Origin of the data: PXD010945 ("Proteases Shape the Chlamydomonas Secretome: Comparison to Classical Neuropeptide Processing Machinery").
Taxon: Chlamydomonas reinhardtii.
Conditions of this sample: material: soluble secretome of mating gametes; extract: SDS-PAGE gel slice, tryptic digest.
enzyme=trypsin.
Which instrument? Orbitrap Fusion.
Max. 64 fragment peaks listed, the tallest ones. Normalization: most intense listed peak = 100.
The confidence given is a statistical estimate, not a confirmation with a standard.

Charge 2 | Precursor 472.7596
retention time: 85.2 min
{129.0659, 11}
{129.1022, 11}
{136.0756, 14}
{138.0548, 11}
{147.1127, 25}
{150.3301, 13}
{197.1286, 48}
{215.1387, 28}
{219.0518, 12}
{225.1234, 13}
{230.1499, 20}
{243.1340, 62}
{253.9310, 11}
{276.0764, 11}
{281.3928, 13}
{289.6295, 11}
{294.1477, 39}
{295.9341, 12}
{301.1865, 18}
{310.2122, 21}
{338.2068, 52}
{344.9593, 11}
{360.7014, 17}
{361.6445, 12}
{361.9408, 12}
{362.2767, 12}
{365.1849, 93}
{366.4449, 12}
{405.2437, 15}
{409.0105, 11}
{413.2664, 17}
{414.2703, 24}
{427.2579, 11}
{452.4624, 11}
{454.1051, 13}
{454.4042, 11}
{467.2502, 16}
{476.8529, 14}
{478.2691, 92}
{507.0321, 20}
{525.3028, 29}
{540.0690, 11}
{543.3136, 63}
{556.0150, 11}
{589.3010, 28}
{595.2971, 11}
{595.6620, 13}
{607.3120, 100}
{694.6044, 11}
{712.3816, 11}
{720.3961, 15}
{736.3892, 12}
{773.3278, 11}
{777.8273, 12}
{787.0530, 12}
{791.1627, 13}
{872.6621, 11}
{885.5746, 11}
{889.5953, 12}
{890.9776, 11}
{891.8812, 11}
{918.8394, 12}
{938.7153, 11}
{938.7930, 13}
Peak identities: 147.1127 (y1 +K); 294.1477 (y2 +M[Oxidation]); 365.1849 (y3 +A); 478.2691 (y4 +L); 607.3120 (y5 +E); 720.3961 (y6 +I); 360.7014 (y6^2); 225.1234 (b2 +[Gln->pyro-Glu]-QI); 338.2068 (b3 +I); 467.2502 (b4 +E); 129.1022 (y1-H2O); 230.1499 (y2-CH4SO); 301.1865 (y3-CH4SO); 414.2703 (y4-CH4SO); 543.3136 (y5-CH4SO); 589.3010 (y5-H2O); 197.1286 (a2); 310.2122 (a3); 215.1387 (internal-IE-CO); 243.1340 (internal-IE); 427.2579 (internal-IELA)
Top hit: [Gln->pyro-Glu]-QIIELAM[Oxidation]K
Match probability: 99%
Modified residues: cyclisation to pyroglutamate on the N-terminus and oxidation on M7
Chemical formula: C42H73N9O13S
Precursor error: -0.2 ppm
Backbone bonds with an ion: 6 of 7
Taxon: Chlamydomonas reinhardtii
Order not shown by the fragments: Q1-I2